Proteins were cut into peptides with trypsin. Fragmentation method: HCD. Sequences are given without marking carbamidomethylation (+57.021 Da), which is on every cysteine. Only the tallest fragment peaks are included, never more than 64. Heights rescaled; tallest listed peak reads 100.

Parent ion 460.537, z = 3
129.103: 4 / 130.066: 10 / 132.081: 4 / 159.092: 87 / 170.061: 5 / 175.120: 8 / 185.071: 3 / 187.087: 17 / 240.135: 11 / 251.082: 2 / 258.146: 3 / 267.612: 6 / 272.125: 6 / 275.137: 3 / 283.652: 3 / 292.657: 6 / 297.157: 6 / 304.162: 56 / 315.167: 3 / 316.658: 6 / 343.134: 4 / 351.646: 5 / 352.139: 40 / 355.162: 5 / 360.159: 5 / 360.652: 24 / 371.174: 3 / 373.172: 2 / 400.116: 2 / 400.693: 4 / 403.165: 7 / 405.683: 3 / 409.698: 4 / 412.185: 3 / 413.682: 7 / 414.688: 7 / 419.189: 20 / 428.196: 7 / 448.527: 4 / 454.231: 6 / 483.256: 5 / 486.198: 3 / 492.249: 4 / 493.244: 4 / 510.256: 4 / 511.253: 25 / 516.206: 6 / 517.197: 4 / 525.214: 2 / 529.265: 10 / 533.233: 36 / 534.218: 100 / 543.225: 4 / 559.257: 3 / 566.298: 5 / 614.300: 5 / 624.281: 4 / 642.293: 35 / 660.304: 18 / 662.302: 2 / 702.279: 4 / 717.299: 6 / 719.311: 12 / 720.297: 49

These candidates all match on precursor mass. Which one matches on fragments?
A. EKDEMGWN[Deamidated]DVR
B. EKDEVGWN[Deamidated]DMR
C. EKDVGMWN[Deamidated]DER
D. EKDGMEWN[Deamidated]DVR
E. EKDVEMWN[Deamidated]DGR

EKDVGMWN[Deamidated]DER (C).

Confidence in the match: 99%
Assigned peaks: y1 (175.120), y2 (304.162), y3 (419.189), y4 (534.218), y4(2+) (267.612), y5 (720.297), y5(2+) (360.652), b2 (258.146), b3 (373.172), b3(2+) (187.087), b5 (529.265), b6 (660.304), y4-18 (516.206), y5-18 (702.279), y5-18(2+) (351.646), y5-17(2+) (352.139), b2-18 (240.135), b3-18 (355.162), b4-18 (454.231), b5-18 (511.253), b6-18 (642.293), b7-18(2+) (414.688), int(DVG) (272.125), int(DVGM) (403.165), W immonium (159.092)